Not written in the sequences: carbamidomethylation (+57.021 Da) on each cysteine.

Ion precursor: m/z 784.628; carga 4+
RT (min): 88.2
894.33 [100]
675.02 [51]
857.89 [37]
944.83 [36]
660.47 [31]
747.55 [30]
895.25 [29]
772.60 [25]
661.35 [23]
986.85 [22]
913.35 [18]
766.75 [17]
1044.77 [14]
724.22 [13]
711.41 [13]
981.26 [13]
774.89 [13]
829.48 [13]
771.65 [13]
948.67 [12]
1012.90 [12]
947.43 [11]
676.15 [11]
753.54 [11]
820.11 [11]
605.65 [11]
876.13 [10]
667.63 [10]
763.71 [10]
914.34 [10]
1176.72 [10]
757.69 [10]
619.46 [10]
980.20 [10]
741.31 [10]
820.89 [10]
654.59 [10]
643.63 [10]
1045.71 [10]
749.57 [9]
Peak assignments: y17^2 (894.33); b13^2 (675.02); y18^2 (944.83); y6 (660.47); y7 (747.55); y20^2 (1044.77); y9 (947.43); b11 (1176.72); b6 (619.46); y19^2 (980.20)
Rank 1: MGMEAVMALLEATPDTPACVVSLSGNQSVR via the M+1 peak
Estimated confidence: 30%
Also possible: MGMEAVMALLEATPDTPACVVSLSGN(deam)QSVR 25%; MGMEAVMALLEATPDTPACVVSLSGNQ(deam)SVR 10%

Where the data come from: The sample originates from Mus musculus. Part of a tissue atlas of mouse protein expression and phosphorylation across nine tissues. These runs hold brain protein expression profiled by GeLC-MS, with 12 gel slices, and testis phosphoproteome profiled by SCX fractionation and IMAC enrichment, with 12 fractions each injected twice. Sample conditions: run type: fraction series; material: brain; extract: whole proteome, in-gel tryptic digest; fraction: 6. Protease: trypsin. Measured on LTQ Orbitrap (CID). Fragment m/z values are accurate only to about 0.5.